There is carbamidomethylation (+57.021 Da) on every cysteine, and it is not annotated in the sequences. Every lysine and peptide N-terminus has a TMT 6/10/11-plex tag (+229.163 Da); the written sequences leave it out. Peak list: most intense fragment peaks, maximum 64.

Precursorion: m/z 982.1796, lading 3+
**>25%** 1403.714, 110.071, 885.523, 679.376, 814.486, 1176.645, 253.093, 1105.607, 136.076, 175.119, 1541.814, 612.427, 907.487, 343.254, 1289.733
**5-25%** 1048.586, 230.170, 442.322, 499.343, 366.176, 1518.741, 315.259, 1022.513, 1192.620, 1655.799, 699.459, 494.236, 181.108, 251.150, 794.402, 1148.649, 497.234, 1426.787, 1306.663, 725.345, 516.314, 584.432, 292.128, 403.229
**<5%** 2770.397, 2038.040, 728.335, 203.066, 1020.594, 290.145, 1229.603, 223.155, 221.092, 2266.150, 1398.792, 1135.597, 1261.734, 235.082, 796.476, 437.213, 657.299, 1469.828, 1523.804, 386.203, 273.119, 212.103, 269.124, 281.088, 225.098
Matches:
* IVGISDAYGALHDPNGLDIDYLLDR 0.99
Modifications: only the fixed ones
Molecular formula: C129[13C]4H207N32[15N]O42
Measured neutral mass: 2943.517 Da
Peak assignments: 175.119 y1 | 290.145 y2 | 403.229 y3 | 516.314 y4 | 679.376 y5 | 794.402 y6 | 907.487 y7 | 1022.513 y8 | 1135.597 y9 | 1192.620 y10 | 1306.663 y11 | 1403.714 y12 | 1518.741 y13 | 1655.799 y14 | 343.254 b1 | 442.322 b2 | 499.343 b3 | 612.427 b4 | 699.459 b5 | 814.486 b6 | 885.523 b7 | 1048.586 b8 | 1105.607 b9 | 1176.645 b10 | 1289.733 b11 | 1426.787 b12 | 1541.814 b13 | 2038.040 b18 | 2266.150 b20 | 2770.397 b24 | 273.119 y2-NH3 | 386.203 y3-NH3 | 796.476 b6-H2O | 1523.804 b13-H2O | 315.259 a1 | 584.432 a4 | 1020.594 a8 | 1148.649 a10 | 1261.734 a11 | 1398.792 a12 | 203.066 int. SD | 212.103 int. PN | 221.092 int. YG | 223.155 int. LH-CO | 225.098 int. HD-CO | 251.150 int. LH | 253.093 int. HD | 269.124 int. PNG | 292.128 int. AYG | 366.176 int. LHD | 437.213 int. ALHD | 497.234 int. PNGLD | 110.071 imm(H) | 136.076 imm(Y) | 230.170 tag ion

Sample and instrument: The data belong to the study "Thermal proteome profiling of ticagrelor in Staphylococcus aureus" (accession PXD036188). The sample under study is from Staphylococcus aureus. Proteins were digested with trypsin. The instrument used was Q Exactive.